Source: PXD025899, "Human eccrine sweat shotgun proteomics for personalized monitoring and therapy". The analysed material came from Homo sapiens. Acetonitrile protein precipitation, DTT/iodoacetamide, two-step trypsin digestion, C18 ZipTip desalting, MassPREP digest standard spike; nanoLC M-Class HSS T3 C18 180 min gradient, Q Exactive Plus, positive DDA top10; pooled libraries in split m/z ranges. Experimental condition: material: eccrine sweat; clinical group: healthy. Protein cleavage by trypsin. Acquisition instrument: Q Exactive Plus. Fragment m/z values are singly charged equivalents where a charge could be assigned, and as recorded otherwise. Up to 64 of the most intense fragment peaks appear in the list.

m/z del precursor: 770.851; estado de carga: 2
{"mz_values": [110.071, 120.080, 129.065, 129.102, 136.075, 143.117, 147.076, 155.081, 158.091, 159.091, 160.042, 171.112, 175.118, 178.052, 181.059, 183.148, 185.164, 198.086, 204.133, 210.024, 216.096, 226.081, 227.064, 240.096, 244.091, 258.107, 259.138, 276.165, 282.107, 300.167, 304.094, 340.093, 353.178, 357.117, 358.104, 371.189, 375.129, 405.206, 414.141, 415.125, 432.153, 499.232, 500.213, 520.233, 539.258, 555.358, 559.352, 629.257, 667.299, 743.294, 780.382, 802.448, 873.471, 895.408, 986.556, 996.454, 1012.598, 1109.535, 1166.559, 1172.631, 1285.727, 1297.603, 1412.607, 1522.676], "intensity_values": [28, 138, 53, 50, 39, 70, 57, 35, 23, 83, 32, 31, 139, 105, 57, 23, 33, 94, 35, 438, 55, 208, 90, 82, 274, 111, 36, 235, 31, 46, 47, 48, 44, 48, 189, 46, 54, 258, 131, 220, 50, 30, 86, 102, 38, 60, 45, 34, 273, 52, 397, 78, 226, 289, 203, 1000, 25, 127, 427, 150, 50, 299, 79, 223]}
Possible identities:
  QDMGITDIFDETR | 99%
Molecular formula: C64H101N17O25S
Share of listed intensity explained: 65%
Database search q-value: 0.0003
Order taken from the database: Q1-D2
Matched peaks: immonium F (120.080); internal GI-CO (143.117); y1-NH3 (158.091); internal GI (171.112); y1 (175.118); a2 (216.096); b2-H2O (226.081); b2-NH3 (227.064); b2 (244.091); y2-NH3 (259.138); y2 (276.165); internal DMG (304.094); b3-H2O (357.117); b3-NH3 (358.104); b3 (375.129); y3 (405.206); b4-H2O (414.141); b4-NH3 (415.125); b4 (432.153); y4 (520.233); b6-NH3 (629.257); y5 (667.299); b7-H2O (743.294); y6 (780.382); y7 (895.408); y8 (996.454); y9 (1109.535); y10 (1166.559); y11 (1297.603)